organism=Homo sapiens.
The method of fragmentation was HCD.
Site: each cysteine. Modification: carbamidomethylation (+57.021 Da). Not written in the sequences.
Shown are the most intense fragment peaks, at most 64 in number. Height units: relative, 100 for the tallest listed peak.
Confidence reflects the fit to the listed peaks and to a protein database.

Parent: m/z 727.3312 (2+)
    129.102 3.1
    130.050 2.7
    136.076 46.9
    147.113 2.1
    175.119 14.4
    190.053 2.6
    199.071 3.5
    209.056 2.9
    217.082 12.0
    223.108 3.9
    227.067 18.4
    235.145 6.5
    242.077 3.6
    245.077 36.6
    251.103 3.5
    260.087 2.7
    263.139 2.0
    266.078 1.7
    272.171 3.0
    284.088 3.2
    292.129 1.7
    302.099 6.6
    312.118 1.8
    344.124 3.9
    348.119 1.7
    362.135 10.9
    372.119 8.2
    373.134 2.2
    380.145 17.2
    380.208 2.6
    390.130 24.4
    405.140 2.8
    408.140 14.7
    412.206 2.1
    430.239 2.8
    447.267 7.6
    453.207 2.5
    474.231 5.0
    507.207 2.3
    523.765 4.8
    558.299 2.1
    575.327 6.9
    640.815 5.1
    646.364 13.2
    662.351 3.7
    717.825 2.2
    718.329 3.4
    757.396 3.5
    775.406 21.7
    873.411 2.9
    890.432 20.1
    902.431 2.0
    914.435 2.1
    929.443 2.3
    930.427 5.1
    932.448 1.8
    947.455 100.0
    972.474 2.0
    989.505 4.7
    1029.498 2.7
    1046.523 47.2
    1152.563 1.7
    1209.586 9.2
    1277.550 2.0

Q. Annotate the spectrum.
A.
| m/z | ion |
|---|---|
| 447.27 | y4 |
| 575.33 | y5 |
| 646.36 | y6 |
| 775.41 | y7 |
| 890.43 | y8 |
| 947.46 | y9 |
| 474.23 | y9++ |
| 1046.52 | y10 |
| 523.77 | y10++ |
| 1209.59 | y11 |
| 245.08 | b2 |
| 408.14 | b3 |
| 507.21 | b4 |
| 430.24 | y4-NH3 |
| 558.30 | y5-NH3 |
| 757.40 | y7-H2O |
| 873.41 | y8-NH3 |
| 929.44 | y9-H2O |
| 930.43 | y9-NH3 |
| 1029.50 | y10-NH3 |
| 227.07 | b2-H2O |
| 390.13 | b3-H2O |
| 130.05 | a1 |
| 217.08 | a2 |
| 380.15 | a3 |
| 718.33 | precursor-H2O++ |
| 223.11 | internal-SY-CO |
| 235.15 | internal-YV-CO |
| 251.10 | internal-SY |
| 263.14 | internal-YV |
| 284.09 | internal-GDE-H2O |
| 302.10 | internal-GDE |
| 373.13 | internal-GDEA |
| 136.08 | imm. Y |

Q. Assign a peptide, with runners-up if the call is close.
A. [Acetyl]-DSYVGDEAQSKRG
Conf.: near certain
Next best: nothing close